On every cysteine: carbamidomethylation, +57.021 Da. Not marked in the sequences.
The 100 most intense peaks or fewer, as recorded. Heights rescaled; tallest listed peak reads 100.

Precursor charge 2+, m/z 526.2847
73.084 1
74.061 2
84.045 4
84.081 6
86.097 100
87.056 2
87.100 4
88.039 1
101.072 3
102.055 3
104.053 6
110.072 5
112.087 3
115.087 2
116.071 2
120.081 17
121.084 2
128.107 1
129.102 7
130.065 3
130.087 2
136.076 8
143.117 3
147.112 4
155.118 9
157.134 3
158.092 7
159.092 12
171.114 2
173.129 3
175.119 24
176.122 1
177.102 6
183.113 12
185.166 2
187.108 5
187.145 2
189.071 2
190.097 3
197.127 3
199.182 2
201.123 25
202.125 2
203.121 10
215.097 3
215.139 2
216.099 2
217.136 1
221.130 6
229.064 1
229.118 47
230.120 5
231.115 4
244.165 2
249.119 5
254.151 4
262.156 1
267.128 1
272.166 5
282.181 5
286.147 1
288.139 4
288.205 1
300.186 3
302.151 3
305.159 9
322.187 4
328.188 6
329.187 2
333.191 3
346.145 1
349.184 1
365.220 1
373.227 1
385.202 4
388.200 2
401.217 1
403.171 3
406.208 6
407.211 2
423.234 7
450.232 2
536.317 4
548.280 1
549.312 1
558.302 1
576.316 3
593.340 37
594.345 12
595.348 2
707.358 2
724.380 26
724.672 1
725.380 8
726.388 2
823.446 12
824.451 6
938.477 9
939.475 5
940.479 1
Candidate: IDVMGLTFR
Certainty: 99%
Could also be: none found
Modified residues: none
Formula: C47H78N12O13S
Calculated monoisotopic mass: 1050.5532 Da
Precursor mass error: +1.6 ppm
Share of listed intensity explained: 71%
Cleavages seen: 8 of 8
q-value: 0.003
Source protein: S-arrestin (Sag, P20443)
Residues: 73-81
Precursor neutral mass: 1050.555 Da
Cleavage: one end was not made by the enzyme
Residues whose order the peaks leave open: none
Annotated peaks:
mz,ion
74.061,T immonium
86.097,L/I immonium
87.100,L/I immonium M+1
88.039,D immonium
104.053,M immonium
112.087,R-NH3 immonium
120.081,F immonium
121.084,F immonium M+1
143.117,int. GL-CO
158.092,y(1)-NH3
171.114,int. GL
175.119,y(1)
176.122,y(1) M+1
187.145,int. LT-CO
189.071,int. MG
197.127,int. LT-H2O
201.123,a(2)
202.125,a(2) M+1
203.121,int. VM-CO
215.139,int. LT
229.118,b(2)
230.120,b(2) M+1
231.115,int. VM
288.139,int. VMG
302.151,int. MGL
305.159,y(2)-NH3
322.187,y(2)
328.188,b(3)
346.145,int. DVM
406.208,y(3)-NH3
407.211,y(3)-NH3 M+1
423.234,y(3)
536.317,y(4)
576.316,y(5)-NH3
593.340,y(5)
594.345,y(5) M+1
595.348,y(5) M+2
707.358,y(6)-NH3
724.380,y(6)
725.380,y(6) M+1
726.388,y(6) M+2
823.446,y(7)
824.451,y(7) M+1
938.477,y(8)
939.475,y(8) M+1
940.479,y(8) M+2

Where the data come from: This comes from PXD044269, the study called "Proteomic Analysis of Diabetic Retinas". The sample is from Mus musculus. Experimental condition: strain: C57BL/6J; material: retina; extract: global proteome (no glycan enrichment). Digestion was done with trypsin. The peptide ions were fragmented by HCD; the mass spectrometer was LTQ Orbitrap Velos.